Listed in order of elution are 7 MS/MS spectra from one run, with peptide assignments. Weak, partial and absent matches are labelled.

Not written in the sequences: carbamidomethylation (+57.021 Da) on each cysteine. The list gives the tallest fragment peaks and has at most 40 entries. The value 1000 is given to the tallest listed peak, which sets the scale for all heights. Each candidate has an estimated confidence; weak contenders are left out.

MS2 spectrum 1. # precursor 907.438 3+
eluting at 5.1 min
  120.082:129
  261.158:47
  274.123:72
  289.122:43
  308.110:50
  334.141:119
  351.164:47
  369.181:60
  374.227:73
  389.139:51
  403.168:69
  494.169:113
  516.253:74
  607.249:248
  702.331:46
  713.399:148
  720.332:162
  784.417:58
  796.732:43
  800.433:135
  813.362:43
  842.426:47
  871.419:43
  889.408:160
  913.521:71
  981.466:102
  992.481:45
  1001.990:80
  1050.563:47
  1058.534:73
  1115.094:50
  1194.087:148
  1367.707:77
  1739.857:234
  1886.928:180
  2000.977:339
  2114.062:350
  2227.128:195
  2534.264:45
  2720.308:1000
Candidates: {"DAFCLLNFGDSITTDHISPAGNINK": "almost certain"}
Fragment assignments: y2+ at 261.16 | y7+ at 713.40 | y8+ at 800.43 | y9+ at 913.52 | y10+ at 1050.56 | y13+ at 1367.71 | y15++ at 784.42 | y17+ at 1739.86 | y18+ at 1886.93 | y19+ at 2000.98 | y20+ at 2114.06 | y21+ at 2227.13 | y22++ at 1194.09 | y23+ at 2534.26 | b3+ at 334.14 | b4+ at 494.17 | b5+ at 607.25 | b6+ at 720.33 | b8+ at 981.47 | y19-NH3++ at 992.48 | b6-H2O+ at 702.33 | p+ at 2720.31 | internal CL at 274.12 | internal FC at 308.11 | imm(F) at 120.08

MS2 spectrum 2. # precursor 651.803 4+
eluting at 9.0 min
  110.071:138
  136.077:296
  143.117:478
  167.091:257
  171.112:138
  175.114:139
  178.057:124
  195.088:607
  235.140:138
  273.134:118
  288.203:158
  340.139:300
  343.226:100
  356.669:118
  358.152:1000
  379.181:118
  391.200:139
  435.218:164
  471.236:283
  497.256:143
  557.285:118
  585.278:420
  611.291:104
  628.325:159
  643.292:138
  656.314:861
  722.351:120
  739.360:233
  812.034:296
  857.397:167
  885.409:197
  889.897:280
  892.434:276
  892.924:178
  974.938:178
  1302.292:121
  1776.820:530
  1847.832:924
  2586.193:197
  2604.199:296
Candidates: {"GHYLNATAGT(ph)CEEMIKRAQFAR": "highly likely", "GHYLNAT(ph)AGTCEEMIKRAQFAR": "less likely"}
Localization is not certain.
Fragment assignments, taking the likeliest candidate: y14+ at 1776.82 | y15+ at 1847.83 | y16++ at 974.94 | b2+ at 195.09 | b3+ at 358.15 | b4+ at 471.24 | b5+ at 585.28 | b6+ at 656.31 | b7++ at 379.18 | b9+ at 885.41 | b3-H2O+ at 340.14 | b7-H2O+ at 739.36 | a2+ at 167.09 | a5+ at 557.29 | a6+ at 628.33 | p+ at 2604.20 | internal YLN at 391.20 | imm(H) at 110.07 | imm(Y) at 136.08

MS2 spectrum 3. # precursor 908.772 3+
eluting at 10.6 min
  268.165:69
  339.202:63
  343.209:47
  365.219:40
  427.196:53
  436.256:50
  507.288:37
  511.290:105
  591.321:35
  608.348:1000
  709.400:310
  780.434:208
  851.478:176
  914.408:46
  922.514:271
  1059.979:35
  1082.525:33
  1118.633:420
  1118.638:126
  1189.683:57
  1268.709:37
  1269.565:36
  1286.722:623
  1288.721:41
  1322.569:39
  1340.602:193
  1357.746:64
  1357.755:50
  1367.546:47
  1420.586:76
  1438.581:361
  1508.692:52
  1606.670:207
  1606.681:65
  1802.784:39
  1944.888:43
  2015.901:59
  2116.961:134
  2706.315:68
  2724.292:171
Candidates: {"TGAGAS(ph)PPSSSGTTQAPAPVAAATPPAPAR": "about even", "TGAGASPPSS(ph)SGTTQAPAPVAAATPPAPAR": "less likely", "T(ph)GAGASPPSSSGTTQAPAPVAAATPPAPAR": "less likely", "TGAGASPPS(ph)SSGTTQAPAPVAAATPPAPAR": "less likely"}
Localization is not certain.
Fragment assignments, taking the likeliest candidate: y3+ at 343.21 | y5+ at 511.29 | y6+ at 608.35 | y7+ at 709.40 | y8+ at 780.43 | y9+ at 851.48 | y10+ at 922.51 | y12+ at 1118.63 | y13+ at 1189.68 | y14+ at 1286.72 | y15+ at 1357.76 | b15+ at 1367.55 | b16+ at 1438.58 | b18+ at 1606.67 | b20+ at 1802.78 | b22+ at 1944.89 | b23+ at 2015.90 | b24+ at 2116.96 | y6-NH3+ at 591.32 | y14-H2O+ at 1268.71 | b6-H3PO4+ at 427.20 | b15-H3PO4+ at 1269.57 | b16-H3PO4+ at 1340.60 | b16-H2O+ at 1420.59 | b18-H3PO4+ at 1508.69 | p+ at 2724.29 | internal APV at 268.17 | internal APVA at 339.20 | internal PAPV at 365.22 | internal PAPVA at 436.26

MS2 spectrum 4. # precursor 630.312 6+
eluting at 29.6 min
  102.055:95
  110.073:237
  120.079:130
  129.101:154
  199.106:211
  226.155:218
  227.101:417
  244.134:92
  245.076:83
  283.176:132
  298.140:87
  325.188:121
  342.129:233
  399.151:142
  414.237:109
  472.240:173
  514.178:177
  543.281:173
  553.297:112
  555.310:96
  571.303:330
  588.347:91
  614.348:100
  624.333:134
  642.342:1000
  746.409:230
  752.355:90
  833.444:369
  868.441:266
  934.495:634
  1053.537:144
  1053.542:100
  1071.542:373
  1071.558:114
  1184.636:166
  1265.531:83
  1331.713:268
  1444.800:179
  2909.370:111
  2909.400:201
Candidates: {"DKVEVAPEPEDGAGPKPDEGDEALFLHTSGTTSRPK": "highly likely"}
Fragment assignments: y5+ at 588.35 | y7+ at 746.41 | y8+ at 833.44 | y9+ at 934.50 | y10+ at 1071.56 | y11+ at 1184.64 | y12+ at 1331.71 | y13+ at 1444.80 | y28+ at 2909.40 | b2+ at 244.13 | b4+ at 472.24 | b5+ at 571.30 | b6+ at 642.34 | b8+ at 868.44 | y1-H2O+ at 129.10 | y2-H2O+ at 226.16 | y10-H2O+ at 1053.54 | b2-NH3+ at 227.10 | b3-H2O+ at 325.19 | b5-H2O+ at 553.30 | b6-H2O+ at 624.33 | a6+ at 614.35 | internal ED at 245.08 | internal GPK at 283.18 | internal APE at 298.14 | internal PED at 342.13 | internal PEDG at 399.15 | internal PDEGD at 514.18 | imm(E) at 102.06 | imm(H) at 110.07 | imm(F) at 120.08

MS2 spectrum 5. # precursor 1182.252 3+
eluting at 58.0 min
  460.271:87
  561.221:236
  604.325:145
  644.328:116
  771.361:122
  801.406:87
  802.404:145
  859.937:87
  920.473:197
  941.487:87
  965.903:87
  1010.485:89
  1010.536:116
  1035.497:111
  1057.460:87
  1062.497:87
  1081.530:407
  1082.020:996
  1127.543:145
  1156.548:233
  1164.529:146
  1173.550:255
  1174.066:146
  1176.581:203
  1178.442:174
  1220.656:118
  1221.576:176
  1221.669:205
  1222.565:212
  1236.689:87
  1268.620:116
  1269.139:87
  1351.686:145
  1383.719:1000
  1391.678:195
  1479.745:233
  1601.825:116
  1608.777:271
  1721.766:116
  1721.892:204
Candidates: {"VAGGPLGEITDPIYPGGSFDPLGLADDPDTFAELK": "about even"}
Fragment assignments: y4+ at 460.27 | y8+ at 920.47 | y9+ at 1035.50 | y11+ at 1221.58 | y13+ at 1391.68 | y15+ at 1601.83 | y15++ at 801.41 | y21++ at 1081.53 | b13+ at 1220.66 | b14+ at 1383.72 | p-NH3+++ at 1176.58

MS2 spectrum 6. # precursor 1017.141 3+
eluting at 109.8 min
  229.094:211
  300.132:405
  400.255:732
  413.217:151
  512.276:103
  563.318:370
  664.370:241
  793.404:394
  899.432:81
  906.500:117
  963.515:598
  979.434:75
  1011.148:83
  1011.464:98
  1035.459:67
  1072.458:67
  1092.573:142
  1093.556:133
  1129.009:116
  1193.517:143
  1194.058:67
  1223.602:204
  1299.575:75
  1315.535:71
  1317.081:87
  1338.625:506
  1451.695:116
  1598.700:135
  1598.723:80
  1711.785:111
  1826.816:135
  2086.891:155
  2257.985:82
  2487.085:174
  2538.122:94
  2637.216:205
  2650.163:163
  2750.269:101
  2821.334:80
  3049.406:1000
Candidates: {"NNAIVCNIGHFDNEIDMEGLETYPGVK": "almost certain"}
Fragment assignments: y4+ at 400.26 | y5+ at 563.32 | y6+ at 664.37 | y7+ at 793.40 | y8+ at 906.50 | y9+ at 963.52 | y10+ at 1092.57 | y11+ at 1223.60 | y12+ at 1338.63 | y13+ at 1451.70 | y22+ at 2538.12 | y23+ at 2637.22 | y24+ at 2750.27 | y25+ at 2821.33 | b2+ at 229.09 | b3+ at 300.13 | b4+ at 413.22 | b5+ at 512.28 | b8+ at 899.43 | b14+ at 1598.70 | b15+ at 1711.79 | b16+ at 1826.82 | b17++ at 979.43 | b18+ at 2086.89 | b19++ at 1072.46 | b20++ at 1129.01 | b21++ at 1193.52 | b22+ at 2487.09 | b23+ at 2650.16 | b23-NH3++ at 1317.08 | p-H2O+++ at 1011.15 | p-NH3+++ at 1011.46 | p+ at 3049.41

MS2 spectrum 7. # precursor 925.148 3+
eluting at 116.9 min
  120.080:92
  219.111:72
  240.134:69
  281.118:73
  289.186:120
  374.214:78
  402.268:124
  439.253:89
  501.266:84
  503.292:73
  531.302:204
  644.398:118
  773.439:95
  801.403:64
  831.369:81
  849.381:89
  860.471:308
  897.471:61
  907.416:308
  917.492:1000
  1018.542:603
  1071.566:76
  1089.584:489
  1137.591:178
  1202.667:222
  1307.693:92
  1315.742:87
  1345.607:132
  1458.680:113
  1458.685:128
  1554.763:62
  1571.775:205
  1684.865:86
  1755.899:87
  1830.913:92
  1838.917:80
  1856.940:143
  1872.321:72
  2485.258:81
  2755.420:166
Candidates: {"LSCNSTDNKPDLIILATGSELEIAAK": "highly likely"}
Fragment assignments: y3+ at 289.19 | y4+ at 402.27 | y6+ at 644.40 | y7+ at 773.44 | y8+ at 860.47 | y9+ at 917.49 | y10+ at 1018.54 | y11+ at 1089.58 | y12+ at 1202.67 | y13+ at 1315.74 | b12+ at 1345.61 | b13+ at 1458.69 | b14+ at 1571.78 | b15+ at 1684.87 | b16+ at 1755.90 | b17+ at 1856.94 | b23+ at 2485.26 | y10-NH3++ at 501.27 | y11-H2O+ at 1071.57 | b14-NH3+ at 1554.76 | b17-H2O+ at 1838.92 | internal PDLI at 439.25

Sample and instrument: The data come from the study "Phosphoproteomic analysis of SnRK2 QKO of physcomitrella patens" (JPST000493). The study looks for phosphoproteins that act downstream of SnRK2 protein kinases in abscisic acid (ABA) signalling in the moss Physcomitrella patens. Phosphoproteomes of a SnRK2 quadruple knockout mutant were measured by label-free LC-MS/MS, presumably alongside wild type. Sample conditions: organism: Physcomitrella patens. Peptides were generated by digestion with trypsin. The peptides were measured on TripleTOF 5600.